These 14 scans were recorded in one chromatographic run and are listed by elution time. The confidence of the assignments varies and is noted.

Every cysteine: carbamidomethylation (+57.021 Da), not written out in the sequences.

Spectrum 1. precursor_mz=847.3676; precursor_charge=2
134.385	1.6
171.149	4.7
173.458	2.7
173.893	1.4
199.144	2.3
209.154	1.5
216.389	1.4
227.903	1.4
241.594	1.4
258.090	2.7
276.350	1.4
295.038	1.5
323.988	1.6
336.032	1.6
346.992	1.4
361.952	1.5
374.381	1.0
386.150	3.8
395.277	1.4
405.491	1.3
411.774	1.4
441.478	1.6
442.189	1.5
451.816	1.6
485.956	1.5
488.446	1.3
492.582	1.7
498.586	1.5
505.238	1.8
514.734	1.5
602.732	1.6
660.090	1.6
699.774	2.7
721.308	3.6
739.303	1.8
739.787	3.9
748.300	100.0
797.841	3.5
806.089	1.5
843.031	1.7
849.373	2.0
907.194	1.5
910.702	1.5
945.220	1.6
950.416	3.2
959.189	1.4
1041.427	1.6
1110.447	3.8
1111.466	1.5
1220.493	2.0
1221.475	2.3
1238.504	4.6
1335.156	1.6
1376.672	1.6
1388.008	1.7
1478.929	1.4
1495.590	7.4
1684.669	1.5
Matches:
#1 VVPCQCTQSESGADR (prob. 99%)
Fragment ions:
y(5): 505.238
y(7): 721.308
y(8): 849.373
y(9): 950.416
y(10): 1110.447
y(11): 1238.504
y(12) 2+: 699.774
y(13): 1495.590
y(13) 2+: 748.300
y(14) 2+: 797.841
b(2): 199.144
y(11)-H2O: 1220.493
y(11)-NH3: 1221.475
y(13)-H2O 2+: 739.303
y(13)-NH3 2+: 739.787
a(2): 171.149
int(PC): 258.090
int(PCQ): 386.150

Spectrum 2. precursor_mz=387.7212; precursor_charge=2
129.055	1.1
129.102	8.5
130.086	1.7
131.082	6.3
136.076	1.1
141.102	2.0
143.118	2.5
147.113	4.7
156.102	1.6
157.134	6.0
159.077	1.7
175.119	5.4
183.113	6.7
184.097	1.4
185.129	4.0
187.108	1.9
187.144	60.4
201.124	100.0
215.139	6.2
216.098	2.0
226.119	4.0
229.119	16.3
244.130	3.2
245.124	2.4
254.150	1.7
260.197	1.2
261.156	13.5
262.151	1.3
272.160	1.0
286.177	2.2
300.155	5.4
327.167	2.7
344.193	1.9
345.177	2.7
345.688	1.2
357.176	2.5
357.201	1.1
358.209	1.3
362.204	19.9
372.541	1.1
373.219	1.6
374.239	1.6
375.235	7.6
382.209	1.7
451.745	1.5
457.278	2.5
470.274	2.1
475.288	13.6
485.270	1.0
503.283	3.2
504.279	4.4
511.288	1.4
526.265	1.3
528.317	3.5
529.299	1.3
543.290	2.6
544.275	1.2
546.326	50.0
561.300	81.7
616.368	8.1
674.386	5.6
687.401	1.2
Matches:
#1 DLALTNK (prob. 90%)
Fragment ions:
y(1): 147.113
y(2): 261.156
y(3): 362.204
y(4): 475.288
y(5): 546.326
b(2): 229.119
b(3): 300.155
y(1)-H2O: 129.102
y(1)-NH3: 130.086
y(2)-NH3: 244.130
y(3)-H2O: 344.193
y(3)-NH3: 345.177
y(4)-H2O: 457.278
y(5)-H2O: 528.317
y(5)-NH3: 529.299
a(2): 201.124
a(3): 272.160
int(LA-CO): 157.134
int(LA): 185.129
int(TN): 216.098
int(ALT): 286.177
Looks chimeric with: TLGELSR (2+), giving y(1) 175.119, b(2) 215.139, y(2) 262.151, y(3) 375.235, y(4) 504.279, y(5) 561.300, y(6) 674.386

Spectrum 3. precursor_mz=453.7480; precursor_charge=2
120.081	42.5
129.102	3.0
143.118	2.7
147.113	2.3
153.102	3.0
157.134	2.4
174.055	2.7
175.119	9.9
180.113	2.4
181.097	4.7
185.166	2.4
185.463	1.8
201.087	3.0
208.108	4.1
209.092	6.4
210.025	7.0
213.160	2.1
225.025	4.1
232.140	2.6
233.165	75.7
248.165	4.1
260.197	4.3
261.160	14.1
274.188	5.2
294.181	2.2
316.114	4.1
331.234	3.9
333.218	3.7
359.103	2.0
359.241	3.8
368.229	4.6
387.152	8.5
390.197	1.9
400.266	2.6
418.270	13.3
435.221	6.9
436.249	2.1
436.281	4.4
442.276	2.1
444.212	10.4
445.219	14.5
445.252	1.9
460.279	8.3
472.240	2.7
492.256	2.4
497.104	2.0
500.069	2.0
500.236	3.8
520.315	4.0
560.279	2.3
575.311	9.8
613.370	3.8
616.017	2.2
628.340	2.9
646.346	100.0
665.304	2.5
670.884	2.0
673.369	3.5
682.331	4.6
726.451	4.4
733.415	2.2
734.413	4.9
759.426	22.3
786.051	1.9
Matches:
#1 FLADEALK (prob. 90%)
Fragment ions:
y(1): 147.113
y(2): 260.197
y(3): 331.234
y(4): 460.279
y(5): 575.311
y(6): 646.346
y(7): 759.426
b(2): 261.160
y(1)-H2O: 129.102
y(6)-H2O: 628.340
a(2): 233.165
int(EA): 201.087
int(ADE): 316.114
int(ADEA): 387.152
immonium F: 120.081

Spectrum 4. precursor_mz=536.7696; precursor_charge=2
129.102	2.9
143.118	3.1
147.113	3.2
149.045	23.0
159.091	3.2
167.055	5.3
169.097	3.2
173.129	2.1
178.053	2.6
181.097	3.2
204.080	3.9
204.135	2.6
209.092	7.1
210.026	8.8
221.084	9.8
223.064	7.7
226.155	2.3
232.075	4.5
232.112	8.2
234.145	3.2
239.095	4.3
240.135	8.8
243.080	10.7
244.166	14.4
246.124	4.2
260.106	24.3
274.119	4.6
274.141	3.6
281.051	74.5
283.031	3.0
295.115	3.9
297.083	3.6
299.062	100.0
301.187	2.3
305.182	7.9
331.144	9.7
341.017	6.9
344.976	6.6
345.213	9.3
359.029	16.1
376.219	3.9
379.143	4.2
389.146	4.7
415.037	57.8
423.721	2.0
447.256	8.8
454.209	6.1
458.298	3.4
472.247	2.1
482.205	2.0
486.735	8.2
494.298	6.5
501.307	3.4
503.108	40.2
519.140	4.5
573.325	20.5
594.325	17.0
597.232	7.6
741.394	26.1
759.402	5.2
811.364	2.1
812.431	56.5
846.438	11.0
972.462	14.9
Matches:
#1 EPSWDITPK (prob. 99%)
Fragment ions:
y(1): 147.113
y(2): 244.166
y(3): 345.213
y(4): 458.298
y(5): 573.325
y(6): 759.402
y(7): 846.438
y(7) 2+: 423.721
y(8) 2+: 472.247
y(1)-H2O: 129.102
y(2)-H2O: 226.155
y(6)-H2O: 741.394
b(2)-H2O: 209.092
b(4)-H2O: 482.205
b(5)-H2O: 597.232
b(7)-H2O: 811.364
immonium W: 159.091
Looks chimeric with: VCAFFAATGK (2+), giving y(2) 204.135, b(2) 260.106, y(3) 305.182, b(3) 331.144, y(4) 376.219, y(5) 447.256, y(6) 594.325, y(8) 812.431, y(9) 972.462

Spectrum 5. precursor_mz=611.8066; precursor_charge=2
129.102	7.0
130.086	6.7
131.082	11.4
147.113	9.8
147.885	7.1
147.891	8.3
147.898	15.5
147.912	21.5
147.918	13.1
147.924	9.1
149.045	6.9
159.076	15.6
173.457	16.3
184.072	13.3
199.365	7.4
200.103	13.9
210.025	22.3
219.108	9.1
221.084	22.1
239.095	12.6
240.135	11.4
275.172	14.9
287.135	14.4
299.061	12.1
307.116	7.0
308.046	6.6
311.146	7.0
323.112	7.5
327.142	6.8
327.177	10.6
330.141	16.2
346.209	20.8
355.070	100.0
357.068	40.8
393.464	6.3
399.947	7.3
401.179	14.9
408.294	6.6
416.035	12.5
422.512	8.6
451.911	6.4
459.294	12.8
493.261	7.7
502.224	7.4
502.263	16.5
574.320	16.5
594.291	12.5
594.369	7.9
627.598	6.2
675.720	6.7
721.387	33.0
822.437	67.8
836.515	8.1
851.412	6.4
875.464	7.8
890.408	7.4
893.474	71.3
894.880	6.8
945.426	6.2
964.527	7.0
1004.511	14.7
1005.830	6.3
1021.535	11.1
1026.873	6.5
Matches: no reliable match

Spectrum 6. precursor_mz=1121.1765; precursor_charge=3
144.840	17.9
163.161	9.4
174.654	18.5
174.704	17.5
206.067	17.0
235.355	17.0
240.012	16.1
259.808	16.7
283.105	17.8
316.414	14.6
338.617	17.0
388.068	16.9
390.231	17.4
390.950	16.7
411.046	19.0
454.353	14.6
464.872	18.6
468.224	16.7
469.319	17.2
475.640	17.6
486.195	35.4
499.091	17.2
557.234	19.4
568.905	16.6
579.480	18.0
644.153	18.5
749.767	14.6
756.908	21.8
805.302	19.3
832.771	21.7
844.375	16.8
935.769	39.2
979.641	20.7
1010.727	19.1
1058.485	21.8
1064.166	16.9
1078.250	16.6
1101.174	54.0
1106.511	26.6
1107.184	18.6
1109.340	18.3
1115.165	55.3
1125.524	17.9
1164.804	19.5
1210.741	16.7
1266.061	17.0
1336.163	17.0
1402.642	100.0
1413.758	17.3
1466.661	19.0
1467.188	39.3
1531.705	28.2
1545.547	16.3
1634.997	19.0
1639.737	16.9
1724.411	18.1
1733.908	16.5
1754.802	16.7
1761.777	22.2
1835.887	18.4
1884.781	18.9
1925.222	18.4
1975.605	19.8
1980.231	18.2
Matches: no reliable match

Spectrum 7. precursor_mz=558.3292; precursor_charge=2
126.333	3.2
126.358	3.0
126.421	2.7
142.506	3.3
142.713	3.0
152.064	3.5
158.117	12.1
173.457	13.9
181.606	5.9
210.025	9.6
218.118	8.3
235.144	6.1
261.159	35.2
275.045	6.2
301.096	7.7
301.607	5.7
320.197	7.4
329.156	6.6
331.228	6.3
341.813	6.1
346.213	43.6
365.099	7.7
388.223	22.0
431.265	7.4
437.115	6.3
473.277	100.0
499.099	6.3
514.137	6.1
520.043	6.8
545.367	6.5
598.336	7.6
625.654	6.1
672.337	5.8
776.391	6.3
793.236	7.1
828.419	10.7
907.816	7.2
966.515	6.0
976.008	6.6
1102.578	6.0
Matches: unknown

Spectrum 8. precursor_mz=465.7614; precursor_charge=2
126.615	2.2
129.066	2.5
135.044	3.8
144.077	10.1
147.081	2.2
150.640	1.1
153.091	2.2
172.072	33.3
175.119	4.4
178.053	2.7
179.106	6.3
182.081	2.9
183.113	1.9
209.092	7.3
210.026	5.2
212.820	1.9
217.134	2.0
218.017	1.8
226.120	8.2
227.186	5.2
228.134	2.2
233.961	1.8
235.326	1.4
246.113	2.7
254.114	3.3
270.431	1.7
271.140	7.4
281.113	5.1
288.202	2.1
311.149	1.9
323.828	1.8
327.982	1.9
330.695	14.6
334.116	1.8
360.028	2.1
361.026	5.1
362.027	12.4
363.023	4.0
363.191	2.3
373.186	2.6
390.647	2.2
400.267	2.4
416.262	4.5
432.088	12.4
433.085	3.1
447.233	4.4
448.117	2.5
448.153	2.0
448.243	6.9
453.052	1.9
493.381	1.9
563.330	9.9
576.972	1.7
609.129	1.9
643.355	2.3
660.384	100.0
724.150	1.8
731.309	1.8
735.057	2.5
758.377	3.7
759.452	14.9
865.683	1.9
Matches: no peptide assigned

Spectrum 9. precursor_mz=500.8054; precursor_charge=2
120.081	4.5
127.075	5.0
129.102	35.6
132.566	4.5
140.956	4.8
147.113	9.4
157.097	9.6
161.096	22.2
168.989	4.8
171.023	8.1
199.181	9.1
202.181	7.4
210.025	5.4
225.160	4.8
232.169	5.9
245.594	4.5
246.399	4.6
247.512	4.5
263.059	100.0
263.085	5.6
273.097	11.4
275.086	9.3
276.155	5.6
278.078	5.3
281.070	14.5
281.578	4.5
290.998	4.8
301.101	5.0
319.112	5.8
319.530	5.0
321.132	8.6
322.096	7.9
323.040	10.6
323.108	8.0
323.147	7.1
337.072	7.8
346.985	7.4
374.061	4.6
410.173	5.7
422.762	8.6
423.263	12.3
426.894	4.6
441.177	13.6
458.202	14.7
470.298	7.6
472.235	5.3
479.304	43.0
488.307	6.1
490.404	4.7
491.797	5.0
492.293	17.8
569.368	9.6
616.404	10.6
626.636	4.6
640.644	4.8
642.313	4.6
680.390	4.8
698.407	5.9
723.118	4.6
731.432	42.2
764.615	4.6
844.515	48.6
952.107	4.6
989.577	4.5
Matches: not identified

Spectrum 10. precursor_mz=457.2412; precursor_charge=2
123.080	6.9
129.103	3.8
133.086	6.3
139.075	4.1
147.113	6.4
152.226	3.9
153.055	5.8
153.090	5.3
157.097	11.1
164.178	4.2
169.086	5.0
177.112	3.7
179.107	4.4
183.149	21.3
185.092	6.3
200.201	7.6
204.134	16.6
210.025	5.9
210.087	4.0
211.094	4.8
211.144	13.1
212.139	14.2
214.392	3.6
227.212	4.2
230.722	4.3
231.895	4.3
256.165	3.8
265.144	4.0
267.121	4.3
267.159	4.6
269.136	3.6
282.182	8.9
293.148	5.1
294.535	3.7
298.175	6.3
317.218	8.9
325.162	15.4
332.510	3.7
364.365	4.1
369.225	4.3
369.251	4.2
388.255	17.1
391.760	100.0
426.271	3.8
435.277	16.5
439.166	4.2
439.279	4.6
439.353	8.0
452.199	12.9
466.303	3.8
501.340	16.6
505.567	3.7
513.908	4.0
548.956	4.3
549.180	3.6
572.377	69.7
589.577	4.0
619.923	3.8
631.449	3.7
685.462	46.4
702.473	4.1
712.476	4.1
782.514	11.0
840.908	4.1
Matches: unknown

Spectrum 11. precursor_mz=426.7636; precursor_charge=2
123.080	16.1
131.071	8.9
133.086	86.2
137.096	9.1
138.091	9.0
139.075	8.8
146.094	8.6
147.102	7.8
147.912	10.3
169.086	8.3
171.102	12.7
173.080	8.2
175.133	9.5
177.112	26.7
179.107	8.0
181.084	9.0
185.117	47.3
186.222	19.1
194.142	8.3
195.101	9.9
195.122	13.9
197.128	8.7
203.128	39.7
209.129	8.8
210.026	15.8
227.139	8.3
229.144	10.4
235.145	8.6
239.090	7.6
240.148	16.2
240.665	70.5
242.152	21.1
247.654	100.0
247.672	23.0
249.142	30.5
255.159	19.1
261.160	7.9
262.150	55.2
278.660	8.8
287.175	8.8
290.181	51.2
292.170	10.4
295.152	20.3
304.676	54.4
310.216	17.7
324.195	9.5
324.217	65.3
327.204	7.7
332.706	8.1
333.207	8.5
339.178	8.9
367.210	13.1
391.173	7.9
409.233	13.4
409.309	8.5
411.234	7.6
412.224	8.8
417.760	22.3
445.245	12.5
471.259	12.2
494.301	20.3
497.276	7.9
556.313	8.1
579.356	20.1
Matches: not identified

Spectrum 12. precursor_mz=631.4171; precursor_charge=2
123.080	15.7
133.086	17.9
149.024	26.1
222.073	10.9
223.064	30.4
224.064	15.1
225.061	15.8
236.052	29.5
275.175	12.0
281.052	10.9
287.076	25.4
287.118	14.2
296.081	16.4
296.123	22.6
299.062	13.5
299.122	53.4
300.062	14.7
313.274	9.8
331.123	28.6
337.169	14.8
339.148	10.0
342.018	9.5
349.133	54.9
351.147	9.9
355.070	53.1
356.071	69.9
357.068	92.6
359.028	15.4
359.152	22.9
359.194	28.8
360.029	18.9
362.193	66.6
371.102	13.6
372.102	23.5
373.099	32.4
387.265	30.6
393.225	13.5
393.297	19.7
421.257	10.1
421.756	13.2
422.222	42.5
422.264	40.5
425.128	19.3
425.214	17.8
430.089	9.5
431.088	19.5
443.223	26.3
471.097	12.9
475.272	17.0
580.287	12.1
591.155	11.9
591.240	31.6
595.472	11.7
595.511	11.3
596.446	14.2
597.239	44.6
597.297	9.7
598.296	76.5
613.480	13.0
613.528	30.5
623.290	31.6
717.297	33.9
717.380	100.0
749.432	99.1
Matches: unassigned

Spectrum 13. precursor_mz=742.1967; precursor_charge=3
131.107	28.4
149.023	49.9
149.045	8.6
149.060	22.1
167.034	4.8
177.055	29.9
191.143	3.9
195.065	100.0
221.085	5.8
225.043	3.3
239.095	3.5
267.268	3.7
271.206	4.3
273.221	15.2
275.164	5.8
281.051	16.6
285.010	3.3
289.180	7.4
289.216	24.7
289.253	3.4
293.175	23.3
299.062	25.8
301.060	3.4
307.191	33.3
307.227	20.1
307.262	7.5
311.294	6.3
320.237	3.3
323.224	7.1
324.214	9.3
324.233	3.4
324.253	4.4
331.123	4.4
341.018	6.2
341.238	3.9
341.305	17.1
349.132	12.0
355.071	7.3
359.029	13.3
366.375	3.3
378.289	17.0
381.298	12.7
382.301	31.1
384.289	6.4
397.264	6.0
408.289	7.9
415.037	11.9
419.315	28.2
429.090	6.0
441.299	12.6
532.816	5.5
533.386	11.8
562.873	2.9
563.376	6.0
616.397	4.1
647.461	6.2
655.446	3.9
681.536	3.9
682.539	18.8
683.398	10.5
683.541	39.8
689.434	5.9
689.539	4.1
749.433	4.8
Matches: no confident match

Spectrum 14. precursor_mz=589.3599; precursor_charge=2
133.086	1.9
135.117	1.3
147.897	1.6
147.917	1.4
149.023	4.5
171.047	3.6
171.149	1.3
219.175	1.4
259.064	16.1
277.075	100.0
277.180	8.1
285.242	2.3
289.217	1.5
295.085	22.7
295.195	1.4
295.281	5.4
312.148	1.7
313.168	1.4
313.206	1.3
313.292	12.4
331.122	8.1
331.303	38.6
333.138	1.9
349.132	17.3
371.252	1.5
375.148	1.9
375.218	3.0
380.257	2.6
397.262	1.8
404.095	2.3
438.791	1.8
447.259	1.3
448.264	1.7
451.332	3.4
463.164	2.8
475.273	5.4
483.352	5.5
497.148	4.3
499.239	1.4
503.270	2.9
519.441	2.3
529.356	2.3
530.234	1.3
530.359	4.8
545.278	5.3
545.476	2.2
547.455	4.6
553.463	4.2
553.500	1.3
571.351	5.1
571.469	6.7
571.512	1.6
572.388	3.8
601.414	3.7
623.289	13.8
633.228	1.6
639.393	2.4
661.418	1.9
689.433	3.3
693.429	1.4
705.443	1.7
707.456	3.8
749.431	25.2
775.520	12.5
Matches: not identified

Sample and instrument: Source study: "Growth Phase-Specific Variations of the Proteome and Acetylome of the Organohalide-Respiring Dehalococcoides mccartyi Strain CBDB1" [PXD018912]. The sample is from Dehalococcoides mccartyi CBDB1. Urea lysis with freeze/thaw and sonication, DTT/IAA, trypsin digestion, C18 desalting; acetyl-lysine peptides enriched with PTMScan antibody beads; nanoLC C18 100 min gradient, Orbitrap Fusion or Q Exactive HF, HCD data-dependent acquisition. Sample details: strain: CBDB1; material: cells; medium: carbonate-buffered synthetic medium with acetate, hydrogen and 1,2,3-trichlorobenzene. The proteins had been digested by trypsin.